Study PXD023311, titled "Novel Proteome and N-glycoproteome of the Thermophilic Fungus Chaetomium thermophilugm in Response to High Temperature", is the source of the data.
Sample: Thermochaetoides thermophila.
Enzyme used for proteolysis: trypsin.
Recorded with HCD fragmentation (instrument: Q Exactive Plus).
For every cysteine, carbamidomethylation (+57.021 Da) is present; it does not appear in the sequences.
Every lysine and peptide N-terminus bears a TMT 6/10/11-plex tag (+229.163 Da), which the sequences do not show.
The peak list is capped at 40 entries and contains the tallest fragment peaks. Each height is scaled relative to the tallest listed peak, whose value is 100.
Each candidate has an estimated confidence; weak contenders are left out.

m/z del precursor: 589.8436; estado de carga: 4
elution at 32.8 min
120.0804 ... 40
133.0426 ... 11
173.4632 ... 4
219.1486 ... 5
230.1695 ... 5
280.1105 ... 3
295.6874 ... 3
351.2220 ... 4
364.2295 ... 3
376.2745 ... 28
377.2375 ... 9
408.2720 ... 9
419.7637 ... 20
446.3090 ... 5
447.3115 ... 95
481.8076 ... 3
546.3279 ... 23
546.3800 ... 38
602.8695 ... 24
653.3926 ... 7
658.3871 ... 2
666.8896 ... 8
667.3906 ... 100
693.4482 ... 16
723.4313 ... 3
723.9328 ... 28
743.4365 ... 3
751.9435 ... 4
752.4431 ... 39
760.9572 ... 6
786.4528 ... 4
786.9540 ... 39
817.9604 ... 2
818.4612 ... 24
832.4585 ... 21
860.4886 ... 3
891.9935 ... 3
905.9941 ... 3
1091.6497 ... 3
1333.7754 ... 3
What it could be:
#1 KLDFELELGCFVAK, probability 0.99
Modified residues: only the fixed ones | Molecular formula: C101[13C]12H181N20[15N]3O28S | Calculated monoisotopic mass: 2355.3481 Da | Precursor mass error: -1.2 ppm | Matched intensity: 76% | Bonds covered: 11 of 13 | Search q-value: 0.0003 | Source protein: Fumarylacetoacetase (CTHT_0044780, G0S971) | Taxon: Chaetomium thermophilum | Order taken from the database: K1-D3
Labelled peaks: imm(F) 120.0804; imm(C(cam)) 133.0426; cleaved tag 230.1695; y1 376.2745; b3++ 408.2720; y2 447.3115; b4++ 481.8076; b5++ 546.3279; y3 546.3800; b6++ 602.8695; b7-H2O++ 658.3871; b7++ 667.3906; y4 693.4482; b8++ 723.9328; b9-H2O++ 743.4365; b9++ 752.4431; b10++ 832.4585; b11++ 905.9941; b5 1091.6497; b7 1333.7754